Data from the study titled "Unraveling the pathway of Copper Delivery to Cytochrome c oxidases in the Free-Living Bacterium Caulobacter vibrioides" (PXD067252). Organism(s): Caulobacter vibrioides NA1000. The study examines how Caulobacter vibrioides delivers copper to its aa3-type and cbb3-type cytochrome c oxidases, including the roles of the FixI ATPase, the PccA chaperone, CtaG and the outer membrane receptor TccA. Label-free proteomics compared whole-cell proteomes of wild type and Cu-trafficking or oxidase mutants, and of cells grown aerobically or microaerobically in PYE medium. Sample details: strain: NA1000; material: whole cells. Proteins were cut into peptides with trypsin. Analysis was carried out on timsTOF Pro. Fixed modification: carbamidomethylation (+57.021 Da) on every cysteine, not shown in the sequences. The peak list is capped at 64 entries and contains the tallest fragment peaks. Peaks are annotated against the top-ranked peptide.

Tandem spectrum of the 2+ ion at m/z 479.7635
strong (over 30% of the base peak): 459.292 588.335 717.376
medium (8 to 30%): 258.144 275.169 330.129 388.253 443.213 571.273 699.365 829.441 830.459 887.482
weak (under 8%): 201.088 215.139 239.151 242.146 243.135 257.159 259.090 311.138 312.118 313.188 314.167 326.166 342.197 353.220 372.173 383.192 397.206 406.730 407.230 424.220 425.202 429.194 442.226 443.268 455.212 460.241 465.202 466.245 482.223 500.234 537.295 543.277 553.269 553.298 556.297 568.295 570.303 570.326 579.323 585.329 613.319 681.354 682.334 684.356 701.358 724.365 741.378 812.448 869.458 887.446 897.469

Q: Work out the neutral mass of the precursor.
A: 957.512 Da; that is (m/z − 1.00728) times 2.

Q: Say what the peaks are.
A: 275.169 (y_2 +QK), 388.253 (y_3 +L), 459.292 (y_4 +A), 588.335 (y_5 +E), 717.376 (y_6 +E), 830.459 (y_7 +L), 887.482 (y_8 +G), 242.146 (b_3 +AGL), 500.234 (b_5 +EE), 571.273 (b_6 +A), 684.356 (b_7 +L), 257.159 (y_2-H2O), 258.144 (y_2-NH3), 570.326 (y_5-H2O), 699.365 (y_6-H2O), 812.448 (y_7-H2O), 406.730 (y_7-H2O++), 482.223 (b_5-H2O), 543.277 (a_6), 201.088 (EA internal), 215.139 (LE-CO internal), 243.135 (LE internal), 259.090 (EE internal), 312.118 (EEA-H2O internal), 313.188 (ALQ internal), 330.129 (EEA internal), 372.173 (LEE internal), 429.194 (GLEE internal), 442.226 (EALQ internal), 443.213 (LEEA internal)

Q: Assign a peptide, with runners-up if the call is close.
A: AGLEEALQK
Reliability: 0.99

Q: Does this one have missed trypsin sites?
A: No, none.

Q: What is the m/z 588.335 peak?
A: m/z 588.335 corresponds to y_5, i.e. the last 5 residues (EALQK), charge 1+.

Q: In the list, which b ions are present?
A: b3, b5, b6 and b7.

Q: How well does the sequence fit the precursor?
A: Taking 479.7638 as the calculated m/z, the error equals -0.7 ppm.